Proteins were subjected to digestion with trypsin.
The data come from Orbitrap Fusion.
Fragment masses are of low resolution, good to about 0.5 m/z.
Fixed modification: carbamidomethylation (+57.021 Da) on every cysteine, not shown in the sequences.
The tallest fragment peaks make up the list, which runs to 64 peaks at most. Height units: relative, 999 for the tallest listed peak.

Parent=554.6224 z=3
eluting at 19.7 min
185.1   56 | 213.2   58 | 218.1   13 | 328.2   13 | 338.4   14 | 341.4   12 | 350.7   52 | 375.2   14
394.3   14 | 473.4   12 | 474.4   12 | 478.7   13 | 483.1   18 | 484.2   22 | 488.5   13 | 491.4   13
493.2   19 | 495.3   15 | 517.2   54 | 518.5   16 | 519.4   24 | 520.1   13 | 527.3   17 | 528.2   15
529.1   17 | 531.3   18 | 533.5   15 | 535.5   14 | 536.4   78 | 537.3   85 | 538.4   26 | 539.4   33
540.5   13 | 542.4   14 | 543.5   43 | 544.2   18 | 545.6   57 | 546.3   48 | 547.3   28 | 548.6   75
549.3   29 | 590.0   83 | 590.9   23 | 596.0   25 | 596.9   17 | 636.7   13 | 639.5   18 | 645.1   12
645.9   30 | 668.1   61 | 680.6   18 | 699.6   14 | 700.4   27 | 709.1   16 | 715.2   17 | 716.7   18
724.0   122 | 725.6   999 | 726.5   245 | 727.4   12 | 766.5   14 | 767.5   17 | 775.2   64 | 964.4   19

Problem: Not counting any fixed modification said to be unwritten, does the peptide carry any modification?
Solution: The answer is no.

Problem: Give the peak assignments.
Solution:
| m/z | ion |
|---|---|
| 185.1 | a2 |
| 213.2 | b2 |
| 484.2 | b5 |
| 517.2 | y14^3 |
| 539.4 | y9^2 |
| 590.0 | y10^2 |
| 668.1 | y12^2 |
| 725.6 | y13^2 |
| 775.2 | y14^2 |

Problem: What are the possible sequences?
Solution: LVDGVTECSGRLEVK - 0.99

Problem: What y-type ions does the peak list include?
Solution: y9, y10, y12, y13 and y14.

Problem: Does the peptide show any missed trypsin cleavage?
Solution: 1 (after R11).

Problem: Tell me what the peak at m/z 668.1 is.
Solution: m/z 668.1 is y12^2: the last 12 residues (GVTECSGRLEVK), charge 2+.